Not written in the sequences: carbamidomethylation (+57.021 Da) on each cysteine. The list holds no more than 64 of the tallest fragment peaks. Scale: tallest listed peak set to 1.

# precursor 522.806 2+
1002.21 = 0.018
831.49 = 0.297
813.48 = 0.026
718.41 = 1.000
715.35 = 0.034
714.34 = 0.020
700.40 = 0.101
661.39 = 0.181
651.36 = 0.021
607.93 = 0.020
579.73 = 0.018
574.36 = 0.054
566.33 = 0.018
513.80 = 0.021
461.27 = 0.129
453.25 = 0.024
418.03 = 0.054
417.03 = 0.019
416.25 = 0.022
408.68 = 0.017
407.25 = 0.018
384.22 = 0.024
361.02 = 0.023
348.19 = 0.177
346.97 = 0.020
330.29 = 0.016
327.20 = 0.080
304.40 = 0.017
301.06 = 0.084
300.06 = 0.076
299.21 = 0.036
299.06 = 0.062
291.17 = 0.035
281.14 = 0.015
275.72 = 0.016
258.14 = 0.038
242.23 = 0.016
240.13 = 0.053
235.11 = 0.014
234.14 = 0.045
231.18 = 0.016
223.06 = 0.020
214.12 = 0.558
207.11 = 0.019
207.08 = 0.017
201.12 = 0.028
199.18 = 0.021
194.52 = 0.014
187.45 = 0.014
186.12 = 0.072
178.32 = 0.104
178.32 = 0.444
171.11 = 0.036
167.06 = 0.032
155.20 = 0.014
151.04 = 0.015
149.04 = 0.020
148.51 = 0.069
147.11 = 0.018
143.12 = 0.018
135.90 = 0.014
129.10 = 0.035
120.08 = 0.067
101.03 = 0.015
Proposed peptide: (carb)-GLLGSLLGGSK
Match confidence: probable
Monoisotopic mass: 1043.5975 Da
Matched intensity: 68%
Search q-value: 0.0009
Order taken from the database: none
Interpreted peaks: 101.03 b1, 129.10 y1-H2O, 143.12 internal-LG-CO, 147.11 y1, 171.11 internal-LG, 186.12 a2, 201.12 internal-SL, 214.12 b2, 234.14 y2, 240.13 internal-LGS-H2O, 258.14 internal-LGS, 291.17 y3, 299.21 a3, 327.20 b3, 348.19 y4, 384.22 b4, 407.25 y9-H2O²⁺, 416.25 y9²⁺, 453.25 b5-H2O, 461.27 y5, 513.80 precursor-H2O²⁺, 566.33 b6-H2O, 574.36 y6, 661.39 y7, 700.40 y8-H2O, 718.41 y8, 813.48 y9-H2O, 831.49 y9

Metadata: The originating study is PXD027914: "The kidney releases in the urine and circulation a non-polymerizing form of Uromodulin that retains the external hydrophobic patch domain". Experimental condition: organism: Homo sapiens; method: Orbitrap Fusion Lumos, trypsin digest, EThcD. The proteins were cleaved with trypsin. Fragmentation mode: HCD.